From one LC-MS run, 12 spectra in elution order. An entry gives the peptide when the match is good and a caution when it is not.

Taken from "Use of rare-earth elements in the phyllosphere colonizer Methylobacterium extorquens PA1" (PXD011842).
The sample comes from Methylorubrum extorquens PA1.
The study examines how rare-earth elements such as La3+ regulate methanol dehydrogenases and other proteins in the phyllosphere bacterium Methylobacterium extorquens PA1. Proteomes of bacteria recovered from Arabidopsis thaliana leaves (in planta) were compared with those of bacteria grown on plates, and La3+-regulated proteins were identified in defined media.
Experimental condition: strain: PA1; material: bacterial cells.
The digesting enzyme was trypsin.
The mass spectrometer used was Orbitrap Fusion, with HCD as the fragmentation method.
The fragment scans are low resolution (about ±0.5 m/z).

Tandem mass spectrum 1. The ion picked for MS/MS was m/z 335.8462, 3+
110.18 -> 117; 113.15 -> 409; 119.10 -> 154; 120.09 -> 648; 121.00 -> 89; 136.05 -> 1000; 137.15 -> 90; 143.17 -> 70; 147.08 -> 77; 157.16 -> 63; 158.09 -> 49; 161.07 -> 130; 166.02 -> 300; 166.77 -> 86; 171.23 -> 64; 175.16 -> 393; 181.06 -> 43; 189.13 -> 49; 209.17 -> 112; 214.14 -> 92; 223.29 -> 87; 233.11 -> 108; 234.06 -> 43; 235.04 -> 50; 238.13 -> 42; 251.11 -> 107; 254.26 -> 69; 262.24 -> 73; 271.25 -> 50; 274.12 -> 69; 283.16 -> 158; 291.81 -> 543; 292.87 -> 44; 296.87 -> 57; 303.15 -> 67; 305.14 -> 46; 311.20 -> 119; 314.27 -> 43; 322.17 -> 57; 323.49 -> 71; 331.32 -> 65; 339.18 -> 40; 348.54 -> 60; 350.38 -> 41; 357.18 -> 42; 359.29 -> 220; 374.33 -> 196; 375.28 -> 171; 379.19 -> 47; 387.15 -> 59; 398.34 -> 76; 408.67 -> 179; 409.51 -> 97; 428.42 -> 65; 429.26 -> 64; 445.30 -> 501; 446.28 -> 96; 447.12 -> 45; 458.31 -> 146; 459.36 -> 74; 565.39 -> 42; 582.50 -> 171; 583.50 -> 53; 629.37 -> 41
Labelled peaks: 110.18: H immonium; 120.09: F immonium; 136.05: Y immonium; 157.16: y1-H2O; 175.16: y1; 223.29: y4++; 283.16: a2; 291.81: y5++; 303.15: y2; 311.20: b2; 374.33: y3; 445.30: y4; 446.28: y4 13C; 582.50: y5; 583.50: y5 13C
Proposed peptide: YFLHAAQR
Match confidence: fairly high
Bonds covered: 6 of 7
Stretches of unproven order: Y1-F2

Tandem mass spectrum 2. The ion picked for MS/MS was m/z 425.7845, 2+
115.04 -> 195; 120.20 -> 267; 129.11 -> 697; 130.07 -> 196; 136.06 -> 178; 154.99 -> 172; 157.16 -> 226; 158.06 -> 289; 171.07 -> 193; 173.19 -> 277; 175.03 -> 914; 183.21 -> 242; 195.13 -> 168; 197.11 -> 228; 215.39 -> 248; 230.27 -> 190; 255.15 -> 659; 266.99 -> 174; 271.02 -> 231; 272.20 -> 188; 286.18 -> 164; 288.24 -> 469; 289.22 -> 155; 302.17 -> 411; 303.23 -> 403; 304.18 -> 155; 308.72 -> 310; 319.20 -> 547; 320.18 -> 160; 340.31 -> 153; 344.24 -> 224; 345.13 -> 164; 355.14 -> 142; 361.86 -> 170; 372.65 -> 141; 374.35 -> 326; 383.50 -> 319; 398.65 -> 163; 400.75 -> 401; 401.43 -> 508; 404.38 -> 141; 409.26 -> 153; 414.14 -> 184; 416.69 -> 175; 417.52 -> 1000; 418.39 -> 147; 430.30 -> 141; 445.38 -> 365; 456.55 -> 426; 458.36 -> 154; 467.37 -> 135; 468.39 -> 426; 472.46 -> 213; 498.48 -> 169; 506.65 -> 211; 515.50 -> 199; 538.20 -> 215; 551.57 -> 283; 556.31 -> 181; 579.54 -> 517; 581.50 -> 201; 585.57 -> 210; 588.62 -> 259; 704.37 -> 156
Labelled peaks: 129.11: a1; 157.16: y1-H2O; 175.03: y1; 383.50: b3; 468.39: y4; 579.54: b5; 581.50: y5
Proposed peptide: RLIPVPR
Match confidence: low

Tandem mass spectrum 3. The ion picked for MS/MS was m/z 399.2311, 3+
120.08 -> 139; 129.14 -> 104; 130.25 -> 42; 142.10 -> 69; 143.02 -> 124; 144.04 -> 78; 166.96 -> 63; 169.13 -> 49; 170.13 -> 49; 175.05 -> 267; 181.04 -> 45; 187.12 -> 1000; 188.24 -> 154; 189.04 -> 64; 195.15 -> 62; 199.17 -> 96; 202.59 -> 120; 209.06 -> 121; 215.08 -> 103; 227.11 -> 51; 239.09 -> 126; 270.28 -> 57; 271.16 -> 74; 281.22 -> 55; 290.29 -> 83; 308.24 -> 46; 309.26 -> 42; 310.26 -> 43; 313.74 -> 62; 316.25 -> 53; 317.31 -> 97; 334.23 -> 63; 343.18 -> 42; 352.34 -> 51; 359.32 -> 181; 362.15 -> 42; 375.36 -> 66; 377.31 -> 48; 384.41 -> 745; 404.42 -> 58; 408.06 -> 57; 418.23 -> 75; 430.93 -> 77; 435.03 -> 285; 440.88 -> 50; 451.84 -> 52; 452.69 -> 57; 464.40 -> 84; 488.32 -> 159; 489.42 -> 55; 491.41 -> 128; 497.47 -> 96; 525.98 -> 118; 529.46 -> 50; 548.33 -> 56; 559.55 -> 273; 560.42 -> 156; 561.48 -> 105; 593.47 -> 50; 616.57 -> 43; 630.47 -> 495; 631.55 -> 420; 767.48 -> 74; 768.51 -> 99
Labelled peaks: none
Proposed peptide: no reliable match

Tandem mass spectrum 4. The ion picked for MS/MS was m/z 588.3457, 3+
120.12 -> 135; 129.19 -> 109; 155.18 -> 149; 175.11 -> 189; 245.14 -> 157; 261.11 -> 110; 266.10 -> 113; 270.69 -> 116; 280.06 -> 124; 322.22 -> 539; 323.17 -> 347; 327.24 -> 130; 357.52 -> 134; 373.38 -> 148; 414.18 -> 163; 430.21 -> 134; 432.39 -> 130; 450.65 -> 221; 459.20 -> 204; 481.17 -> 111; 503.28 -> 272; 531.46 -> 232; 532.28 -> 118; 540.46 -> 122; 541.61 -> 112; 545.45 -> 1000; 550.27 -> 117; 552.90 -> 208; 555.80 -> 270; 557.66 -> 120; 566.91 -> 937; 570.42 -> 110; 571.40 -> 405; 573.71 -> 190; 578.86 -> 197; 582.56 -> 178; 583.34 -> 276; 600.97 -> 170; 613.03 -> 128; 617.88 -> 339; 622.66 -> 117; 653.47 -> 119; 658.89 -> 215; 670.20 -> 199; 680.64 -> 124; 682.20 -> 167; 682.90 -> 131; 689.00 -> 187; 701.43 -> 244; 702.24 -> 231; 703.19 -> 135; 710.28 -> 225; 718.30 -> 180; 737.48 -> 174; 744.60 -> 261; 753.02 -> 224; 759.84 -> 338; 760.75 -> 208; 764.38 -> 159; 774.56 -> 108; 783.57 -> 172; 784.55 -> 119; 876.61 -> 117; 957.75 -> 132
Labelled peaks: none
Proposed peptide: no confident match

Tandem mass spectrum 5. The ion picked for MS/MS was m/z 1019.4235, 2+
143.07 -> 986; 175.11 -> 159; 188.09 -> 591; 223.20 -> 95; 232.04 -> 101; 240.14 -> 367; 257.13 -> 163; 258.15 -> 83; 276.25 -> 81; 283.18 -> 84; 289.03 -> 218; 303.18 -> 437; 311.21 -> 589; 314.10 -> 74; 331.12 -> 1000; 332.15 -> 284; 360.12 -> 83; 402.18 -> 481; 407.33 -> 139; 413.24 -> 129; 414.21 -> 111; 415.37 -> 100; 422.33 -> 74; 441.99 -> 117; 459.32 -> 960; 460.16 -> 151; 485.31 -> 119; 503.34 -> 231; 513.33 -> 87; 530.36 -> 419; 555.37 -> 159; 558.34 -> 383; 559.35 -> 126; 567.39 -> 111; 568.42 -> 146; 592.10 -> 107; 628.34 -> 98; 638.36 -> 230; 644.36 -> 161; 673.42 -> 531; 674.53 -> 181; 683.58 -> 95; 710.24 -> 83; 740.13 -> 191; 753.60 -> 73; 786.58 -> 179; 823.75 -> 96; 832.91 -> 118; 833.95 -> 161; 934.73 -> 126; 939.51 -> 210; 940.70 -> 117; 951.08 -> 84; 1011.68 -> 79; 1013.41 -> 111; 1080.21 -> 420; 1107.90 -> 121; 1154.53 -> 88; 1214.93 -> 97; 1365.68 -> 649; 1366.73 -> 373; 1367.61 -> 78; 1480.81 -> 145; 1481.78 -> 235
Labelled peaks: none
Proposed peptide: unidentified

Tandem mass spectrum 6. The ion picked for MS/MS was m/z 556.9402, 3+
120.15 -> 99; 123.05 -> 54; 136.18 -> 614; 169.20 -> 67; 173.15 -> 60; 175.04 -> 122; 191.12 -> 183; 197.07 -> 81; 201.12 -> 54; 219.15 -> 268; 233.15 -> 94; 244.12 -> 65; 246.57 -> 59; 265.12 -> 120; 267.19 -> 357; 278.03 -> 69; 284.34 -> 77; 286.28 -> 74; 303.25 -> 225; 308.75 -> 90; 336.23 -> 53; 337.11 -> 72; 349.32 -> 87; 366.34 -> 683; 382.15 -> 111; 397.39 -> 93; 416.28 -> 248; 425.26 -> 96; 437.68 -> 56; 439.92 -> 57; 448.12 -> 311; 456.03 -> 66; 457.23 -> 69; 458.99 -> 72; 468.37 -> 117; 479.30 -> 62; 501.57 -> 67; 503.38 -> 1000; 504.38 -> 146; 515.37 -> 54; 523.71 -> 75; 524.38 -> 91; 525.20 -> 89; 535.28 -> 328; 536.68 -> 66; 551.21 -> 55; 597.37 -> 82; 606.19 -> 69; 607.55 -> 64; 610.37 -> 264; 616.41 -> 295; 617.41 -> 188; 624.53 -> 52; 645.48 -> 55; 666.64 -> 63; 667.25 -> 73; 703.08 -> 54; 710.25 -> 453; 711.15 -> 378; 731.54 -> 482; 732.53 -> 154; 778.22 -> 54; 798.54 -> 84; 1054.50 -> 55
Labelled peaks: none
Proposed peptide: unknown

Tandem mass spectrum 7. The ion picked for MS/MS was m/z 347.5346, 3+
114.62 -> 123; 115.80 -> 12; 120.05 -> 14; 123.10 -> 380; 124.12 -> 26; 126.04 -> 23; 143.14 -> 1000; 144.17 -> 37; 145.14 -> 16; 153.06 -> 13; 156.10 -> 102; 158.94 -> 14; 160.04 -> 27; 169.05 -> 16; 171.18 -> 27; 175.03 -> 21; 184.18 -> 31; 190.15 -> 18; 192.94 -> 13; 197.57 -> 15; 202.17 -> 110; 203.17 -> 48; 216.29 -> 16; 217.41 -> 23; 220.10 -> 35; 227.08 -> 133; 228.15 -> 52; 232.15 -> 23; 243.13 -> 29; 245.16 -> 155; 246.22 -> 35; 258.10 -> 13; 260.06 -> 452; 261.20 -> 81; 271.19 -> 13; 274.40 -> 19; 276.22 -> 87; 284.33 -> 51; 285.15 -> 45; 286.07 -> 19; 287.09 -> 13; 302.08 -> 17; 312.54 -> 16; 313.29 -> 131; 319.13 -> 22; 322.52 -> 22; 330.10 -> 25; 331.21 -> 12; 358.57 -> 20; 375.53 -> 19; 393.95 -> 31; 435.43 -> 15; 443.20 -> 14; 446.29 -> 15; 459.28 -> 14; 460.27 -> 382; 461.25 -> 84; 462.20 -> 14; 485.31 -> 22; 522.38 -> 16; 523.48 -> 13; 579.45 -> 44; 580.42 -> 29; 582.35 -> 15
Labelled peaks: none
Proposed peptide: unassigned

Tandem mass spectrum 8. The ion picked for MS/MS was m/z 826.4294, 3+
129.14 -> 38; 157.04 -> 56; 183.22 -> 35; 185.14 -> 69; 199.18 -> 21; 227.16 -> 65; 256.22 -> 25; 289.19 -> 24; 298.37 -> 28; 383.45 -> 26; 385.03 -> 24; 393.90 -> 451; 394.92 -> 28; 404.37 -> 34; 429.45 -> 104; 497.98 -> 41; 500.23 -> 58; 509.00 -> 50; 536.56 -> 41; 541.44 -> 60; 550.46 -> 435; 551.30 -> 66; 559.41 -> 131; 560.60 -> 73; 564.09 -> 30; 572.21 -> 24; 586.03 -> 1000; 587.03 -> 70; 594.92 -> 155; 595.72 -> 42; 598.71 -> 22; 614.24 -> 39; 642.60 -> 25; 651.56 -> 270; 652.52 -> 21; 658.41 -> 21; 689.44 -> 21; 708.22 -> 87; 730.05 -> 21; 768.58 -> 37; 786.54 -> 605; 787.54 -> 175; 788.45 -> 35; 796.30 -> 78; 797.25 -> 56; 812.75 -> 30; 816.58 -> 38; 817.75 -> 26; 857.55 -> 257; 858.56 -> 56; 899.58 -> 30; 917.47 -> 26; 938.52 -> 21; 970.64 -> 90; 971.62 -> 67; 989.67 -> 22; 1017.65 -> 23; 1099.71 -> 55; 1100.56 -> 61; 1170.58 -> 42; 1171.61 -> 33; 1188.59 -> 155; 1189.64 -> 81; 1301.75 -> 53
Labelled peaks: none
Proposed peptide: none found

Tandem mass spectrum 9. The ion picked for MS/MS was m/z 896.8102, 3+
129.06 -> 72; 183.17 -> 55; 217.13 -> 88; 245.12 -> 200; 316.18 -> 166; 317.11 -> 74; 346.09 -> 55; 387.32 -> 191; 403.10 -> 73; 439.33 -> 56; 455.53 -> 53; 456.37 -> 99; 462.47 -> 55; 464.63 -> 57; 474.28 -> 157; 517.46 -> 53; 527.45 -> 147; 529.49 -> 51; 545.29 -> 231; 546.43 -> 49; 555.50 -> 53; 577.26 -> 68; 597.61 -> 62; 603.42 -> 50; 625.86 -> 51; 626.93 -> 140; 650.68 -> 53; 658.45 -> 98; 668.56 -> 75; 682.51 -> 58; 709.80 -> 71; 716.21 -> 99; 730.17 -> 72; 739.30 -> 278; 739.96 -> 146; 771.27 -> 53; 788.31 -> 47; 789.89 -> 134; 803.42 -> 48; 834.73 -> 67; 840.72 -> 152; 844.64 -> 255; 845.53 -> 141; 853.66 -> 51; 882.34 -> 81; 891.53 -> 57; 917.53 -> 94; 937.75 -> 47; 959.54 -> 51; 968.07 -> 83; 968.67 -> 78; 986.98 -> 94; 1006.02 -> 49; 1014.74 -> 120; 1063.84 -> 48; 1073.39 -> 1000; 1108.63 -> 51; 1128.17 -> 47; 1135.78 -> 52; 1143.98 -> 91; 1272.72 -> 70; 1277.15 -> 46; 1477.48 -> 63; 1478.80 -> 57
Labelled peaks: 245.12: y2-NH3; 403.10: b4; 456.37: b5-H2O; 474.28: b5; 527.45: b6-H2O; 545.29: b6; 546.43: b6 13C; 577.26: y5; 789.89: y16++; 1143.98: y24++
Proposed peptide: ASPFAAPLTAALTPQGPAGHAIADLSSR
Match confidence: fairly high
Bonds covered: 5 of 27
Stretches of unproven order: A1-F4, P7-L12, T13-A23, D24-R28

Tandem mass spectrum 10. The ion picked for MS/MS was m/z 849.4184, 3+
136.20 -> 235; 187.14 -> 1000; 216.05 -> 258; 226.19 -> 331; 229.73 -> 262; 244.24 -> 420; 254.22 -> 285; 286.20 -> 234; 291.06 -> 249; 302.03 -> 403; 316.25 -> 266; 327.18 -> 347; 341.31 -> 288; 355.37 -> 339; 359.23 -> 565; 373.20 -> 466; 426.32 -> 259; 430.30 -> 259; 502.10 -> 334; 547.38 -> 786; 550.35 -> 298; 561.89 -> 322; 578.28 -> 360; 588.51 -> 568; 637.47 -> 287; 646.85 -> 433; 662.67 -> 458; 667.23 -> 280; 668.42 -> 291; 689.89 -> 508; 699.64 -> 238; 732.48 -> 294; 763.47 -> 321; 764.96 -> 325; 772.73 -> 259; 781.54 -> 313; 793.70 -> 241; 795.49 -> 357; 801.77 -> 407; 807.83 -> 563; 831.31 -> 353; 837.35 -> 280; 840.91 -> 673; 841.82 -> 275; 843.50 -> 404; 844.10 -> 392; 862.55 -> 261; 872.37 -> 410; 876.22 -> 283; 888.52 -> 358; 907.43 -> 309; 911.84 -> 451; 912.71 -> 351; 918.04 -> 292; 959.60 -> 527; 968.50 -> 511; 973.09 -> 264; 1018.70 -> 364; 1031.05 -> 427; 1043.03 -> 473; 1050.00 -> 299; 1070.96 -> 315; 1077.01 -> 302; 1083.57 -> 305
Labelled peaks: none
Proposed peptide: no confident match

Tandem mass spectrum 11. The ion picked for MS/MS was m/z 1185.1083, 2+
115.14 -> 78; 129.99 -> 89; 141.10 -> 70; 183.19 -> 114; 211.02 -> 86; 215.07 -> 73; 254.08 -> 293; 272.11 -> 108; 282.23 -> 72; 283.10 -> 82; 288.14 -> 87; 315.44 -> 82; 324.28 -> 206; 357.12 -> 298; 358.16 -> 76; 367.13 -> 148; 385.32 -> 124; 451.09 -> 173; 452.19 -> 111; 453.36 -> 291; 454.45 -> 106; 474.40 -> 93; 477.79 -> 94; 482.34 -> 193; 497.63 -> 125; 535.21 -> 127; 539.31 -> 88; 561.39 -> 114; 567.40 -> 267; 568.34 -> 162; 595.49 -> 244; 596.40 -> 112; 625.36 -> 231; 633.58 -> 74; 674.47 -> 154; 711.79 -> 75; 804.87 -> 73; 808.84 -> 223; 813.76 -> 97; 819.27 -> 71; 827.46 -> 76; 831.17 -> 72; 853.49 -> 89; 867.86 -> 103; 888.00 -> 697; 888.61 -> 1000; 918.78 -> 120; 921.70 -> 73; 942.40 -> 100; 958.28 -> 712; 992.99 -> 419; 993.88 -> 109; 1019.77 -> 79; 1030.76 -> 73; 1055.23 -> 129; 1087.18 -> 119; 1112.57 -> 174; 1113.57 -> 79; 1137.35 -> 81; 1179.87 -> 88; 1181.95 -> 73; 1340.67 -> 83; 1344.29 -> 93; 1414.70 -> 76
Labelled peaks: 272.11: b3; 385.32: b4; 474.40: y4; 482.34: b5; 561.39: y5; 567.40: a6; 595.49: b6; 596.40: b6 13C; 674.47: y6 or b7-H2O; 888.00: y16++; 992.99: y18++
Proposed peptide: LTGLPLPPEVDFETADLSPMAR
Match confidence: fairly high
Bonds covered: 6 of 21
Stretches of unproven order: L1-G3, P7-L17, P19-R22

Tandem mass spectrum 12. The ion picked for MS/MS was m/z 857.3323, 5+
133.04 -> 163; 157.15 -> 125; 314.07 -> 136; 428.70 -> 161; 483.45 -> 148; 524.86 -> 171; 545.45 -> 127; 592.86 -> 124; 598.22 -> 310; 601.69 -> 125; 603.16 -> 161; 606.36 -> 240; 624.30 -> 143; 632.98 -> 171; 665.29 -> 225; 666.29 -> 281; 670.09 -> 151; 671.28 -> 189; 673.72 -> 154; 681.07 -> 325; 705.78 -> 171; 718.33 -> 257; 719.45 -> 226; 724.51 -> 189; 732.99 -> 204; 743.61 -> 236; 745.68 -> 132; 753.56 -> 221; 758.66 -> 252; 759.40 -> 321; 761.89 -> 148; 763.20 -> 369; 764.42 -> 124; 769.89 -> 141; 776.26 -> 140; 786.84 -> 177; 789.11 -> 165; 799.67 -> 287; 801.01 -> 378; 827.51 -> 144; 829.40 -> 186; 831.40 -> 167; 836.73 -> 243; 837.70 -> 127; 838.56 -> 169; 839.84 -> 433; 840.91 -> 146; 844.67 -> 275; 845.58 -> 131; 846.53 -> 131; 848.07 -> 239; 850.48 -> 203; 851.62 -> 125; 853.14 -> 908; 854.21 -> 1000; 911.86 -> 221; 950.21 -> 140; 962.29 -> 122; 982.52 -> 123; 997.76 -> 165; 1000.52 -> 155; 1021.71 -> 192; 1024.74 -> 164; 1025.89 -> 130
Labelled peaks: none
Proposed peptide: unidentified